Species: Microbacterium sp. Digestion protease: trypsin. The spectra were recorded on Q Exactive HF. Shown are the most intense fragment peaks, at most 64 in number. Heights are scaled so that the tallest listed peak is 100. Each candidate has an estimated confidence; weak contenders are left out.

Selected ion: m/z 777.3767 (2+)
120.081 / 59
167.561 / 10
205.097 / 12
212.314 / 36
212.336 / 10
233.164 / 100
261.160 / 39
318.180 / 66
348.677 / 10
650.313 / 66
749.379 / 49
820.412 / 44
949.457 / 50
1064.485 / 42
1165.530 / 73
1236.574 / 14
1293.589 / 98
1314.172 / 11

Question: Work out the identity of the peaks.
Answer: 650.31 (y6), 749.38 (y7 +V), 820.41 (y8 +A), 949.46 (y9 +E), 1064.49 (y10 +D), 1165.53 (y11 +T), 1236.57 (y12 +A), 1293.59 (y13 +G), 261.16 (b2 +LF), 318.18 (b3 +G), 233.16 (a2), 205.10 (internal FG), 120.08 (Imm-F)

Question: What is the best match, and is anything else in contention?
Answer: LFGATDEAVSTESAR (confidence 99%)